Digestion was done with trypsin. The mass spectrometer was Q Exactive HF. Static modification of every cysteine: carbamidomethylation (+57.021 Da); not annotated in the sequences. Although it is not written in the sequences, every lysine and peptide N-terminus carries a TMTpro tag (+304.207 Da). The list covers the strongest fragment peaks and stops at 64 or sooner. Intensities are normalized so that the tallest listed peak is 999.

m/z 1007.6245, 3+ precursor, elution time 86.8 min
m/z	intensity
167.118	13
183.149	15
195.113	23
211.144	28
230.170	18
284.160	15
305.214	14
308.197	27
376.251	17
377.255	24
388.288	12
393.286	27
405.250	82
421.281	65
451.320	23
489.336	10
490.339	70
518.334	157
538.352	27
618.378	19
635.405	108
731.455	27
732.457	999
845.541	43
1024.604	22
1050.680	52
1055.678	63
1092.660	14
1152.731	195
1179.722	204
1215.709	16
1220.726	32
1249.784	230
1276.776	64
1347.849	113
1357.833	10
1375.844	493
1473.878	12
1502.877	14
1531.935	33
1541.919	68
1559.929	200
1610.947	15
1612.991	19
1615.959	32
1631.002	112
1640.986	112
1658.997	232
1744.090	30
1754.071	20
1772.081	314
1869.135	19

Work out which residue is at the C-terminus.
Lysine (K)

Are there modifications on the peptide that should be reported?
Negative.

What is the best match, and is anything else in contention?
ALEKEPVPSVLPPPLIPPSK
ID confidence: almost certain
Other candidates: none

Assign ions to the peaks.
y1 at 451.320, y2 at 538.352, y3 at 635.405, y4 at 732.457, y5 at 845.541, y7 at 1055.678, y8 at 1152.731, y9 at 1249.784, b1 at 376.251, b2 at 489.336, b3 at 618.378, b4 at 1050.680, b5 at 1179.722, b6 at 1276.776, b7 at 1375.844, b9 at 1559.929, b10 at 1658.997, b11 at 1772.081, b12 at 1869.135, y12-NH3 at 1531.935, b7-H2O at 1357.833, b9-H2O at 1541.919, b10-H2O at 1640.986, b11-H2O at 1754.071, a7 at 1347.849, a10 at 1631.002, a11 at 1744.090, internal PP-CO at 167.118, internal LP-CO at 183.149, internal PP at 195.113, internal LP at 211.144, internal VPS at 284.160, internal LPP at 308.197, internal LPPP at 405.250, internal PPLI at 421.281, internal PPPLI at 518.334, whole tag at 305.214